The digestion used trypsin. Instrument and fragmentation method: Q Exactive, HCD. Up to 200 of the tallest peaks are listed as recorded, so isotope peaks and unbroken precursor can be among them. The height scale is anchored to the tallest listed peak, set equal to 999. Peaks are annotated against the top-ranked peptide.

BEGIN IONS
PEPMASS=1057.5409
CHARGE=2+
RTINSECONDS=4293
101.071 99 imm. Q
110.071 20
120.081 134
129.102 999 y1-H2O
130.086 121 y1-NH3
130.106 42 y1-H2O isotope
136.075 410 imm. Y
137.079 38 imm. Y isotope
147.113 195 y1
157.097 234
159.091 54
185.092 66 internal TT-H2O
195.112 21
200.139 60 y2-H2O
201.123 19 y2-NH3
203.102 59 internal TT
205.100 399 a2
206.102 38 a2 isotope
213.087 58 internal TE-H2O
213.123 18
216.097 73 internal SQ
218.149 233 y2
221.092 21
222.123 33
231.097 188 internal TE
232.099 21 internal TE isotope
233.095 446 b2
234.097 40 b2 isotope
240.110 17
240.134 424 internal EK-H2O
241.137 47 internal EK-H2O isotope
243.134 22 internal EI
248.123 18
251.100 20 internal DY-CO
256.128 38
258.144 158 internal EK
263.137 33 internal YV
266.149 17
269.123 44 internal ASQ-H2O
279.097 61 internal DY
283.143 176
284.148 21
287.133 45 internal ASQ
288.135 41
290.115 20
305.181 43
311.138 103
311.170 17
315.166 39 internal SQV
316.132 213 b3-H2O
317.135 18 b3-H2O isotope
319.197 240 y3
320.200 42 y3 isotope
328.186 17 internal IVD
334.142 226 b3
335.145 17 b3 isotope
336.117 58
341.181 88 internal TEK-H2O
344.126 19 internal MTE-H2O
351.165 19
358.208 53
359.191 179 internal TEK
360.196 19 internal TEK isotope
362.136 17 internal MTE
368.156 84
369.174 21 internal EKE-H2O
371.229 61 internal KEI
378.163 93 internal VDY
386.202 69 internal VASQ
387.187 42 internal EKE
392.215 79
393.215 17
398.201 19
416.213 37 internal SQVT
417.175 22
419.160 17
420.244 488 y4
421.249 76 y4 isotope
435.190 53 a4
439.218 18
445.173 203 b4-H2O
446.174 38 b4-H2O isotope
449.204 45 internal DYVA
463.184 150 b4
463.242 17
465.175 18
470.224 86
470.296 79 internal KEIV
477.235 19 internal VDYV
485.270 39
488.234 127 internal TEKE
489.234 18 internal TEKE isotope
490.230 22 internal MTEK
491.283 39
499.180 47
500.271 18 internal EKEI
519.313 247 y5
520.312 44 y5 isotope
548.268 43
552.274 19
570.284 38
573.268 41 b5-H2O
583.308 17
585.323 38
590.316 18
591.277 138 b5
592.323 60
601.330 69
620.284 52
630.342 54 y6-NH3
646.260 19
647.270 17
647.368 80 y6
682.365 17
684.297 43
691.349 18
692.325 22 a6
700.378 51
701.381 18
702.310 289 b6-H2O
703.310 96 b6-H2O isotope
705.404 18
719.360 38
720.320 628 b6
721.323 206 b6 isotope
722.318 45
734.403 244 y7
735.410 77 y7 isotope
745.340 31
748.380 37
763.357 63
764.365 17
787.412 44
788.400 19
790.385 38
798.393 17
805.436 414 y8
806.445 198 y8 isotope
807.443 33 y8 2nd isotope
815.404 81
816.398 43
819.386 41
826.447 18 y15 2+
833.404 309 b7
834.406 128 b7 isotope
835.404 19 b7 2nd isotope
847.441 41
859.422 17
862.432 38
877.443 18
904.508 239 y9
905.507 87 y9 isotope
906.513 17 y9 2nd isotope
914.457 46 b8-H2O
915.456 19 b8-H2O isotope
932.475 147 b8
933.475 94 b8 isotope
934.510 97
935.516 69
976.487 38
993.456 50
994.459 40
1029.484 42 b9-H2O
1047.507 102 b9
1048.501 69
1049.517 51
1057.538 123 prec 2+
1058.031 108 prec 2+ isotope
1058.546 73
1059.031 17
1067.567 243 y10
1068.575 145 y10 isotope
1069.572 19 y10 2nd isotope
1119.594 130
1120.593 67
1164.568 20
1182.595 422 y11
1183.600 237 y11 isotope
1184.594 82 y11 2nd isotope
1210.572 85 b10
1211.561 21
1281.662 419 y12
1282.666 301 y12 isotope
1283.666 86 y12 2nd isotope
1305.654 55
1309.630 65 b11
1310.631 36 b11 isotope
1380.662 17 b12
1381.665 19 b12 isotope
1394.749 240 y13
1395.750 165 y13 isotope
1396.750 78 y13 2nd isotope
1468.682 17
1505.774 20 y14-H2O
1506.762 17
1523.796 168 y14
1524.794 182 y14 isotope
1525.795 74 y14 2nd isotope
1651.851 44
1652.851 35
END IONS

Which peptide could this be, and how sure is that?
TMTEKEIVDYVASQVTTAK
Confidence: confident, 99%

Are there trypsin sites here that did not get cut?
Count: 1. Location: after K5.

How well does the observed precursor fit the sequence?
Using the theoretical m/z of 1057.5379, one obtains an error of +2.8 ppm.

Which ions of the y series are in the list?
y1, y2, y3, y4, y5, y6, y7, y8, y9, y10, y11, y12, y13, y14 and y15.